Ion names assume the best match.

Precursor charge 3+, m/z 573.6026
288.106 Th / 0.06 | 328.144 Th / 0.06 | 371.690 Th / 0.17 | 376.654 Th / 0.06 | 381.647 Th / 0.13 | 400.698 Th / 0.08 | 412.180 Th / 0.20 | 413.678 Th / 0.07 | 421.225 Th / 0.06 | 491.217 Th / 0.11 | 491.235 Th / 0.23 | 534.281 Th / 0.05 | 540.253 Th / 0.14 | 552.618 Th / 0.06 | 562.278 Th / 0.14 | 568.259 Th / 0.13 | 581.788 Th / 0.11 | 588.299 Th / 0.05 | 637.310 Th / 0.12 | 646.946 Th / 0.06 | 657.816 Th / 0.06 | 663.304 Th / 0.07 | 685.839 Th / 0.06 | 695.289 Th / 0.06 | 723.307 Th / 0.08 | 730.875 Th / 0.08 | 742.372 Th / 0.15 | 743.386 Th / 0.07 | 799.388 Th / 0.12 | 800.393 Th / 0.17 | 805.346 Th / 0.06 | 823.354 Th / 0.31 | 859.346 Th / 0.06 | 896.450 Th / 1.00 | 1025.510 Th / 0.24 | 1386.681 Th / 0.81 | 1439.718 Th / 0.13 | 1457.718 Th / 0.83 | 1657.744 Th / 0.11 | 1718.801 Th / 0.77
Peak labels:
371.690,y8^2
412.180,b8^2
491.235,internal PQHGA
588.299,y6
695.289,b6
742.372,y8
799.388,y9
805.346,b8-H2O
823.354,b8
896.450,y10
1386.681,y15
1439.718,y16-H2O
1457.718,y16
1718.801,p
Plausible peptides:
1. TC[+57.0215]APQHGAPGPGPADASK	strong
Modifications: carbamidomethylation on C2 | Precursor error: +1.0 ppm | From protein: Filamin-A (FLNA, P21333) | Protein positions: 2542-2559 | Protein's organism: Homo sapiens | Specificity: one end was not made by the enzyme

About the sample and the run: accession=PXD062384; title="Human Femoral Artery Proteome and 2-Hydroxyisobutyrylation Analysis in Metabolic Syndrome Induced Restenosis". Sample from Homo sapiens. Peptides were produced with trypsin as the protease. Tandem mass spectra were obtained on timsTOF Pro. Peaks come from MaxQuant's processed lists, in which most multiply charged fragments are given as 1+.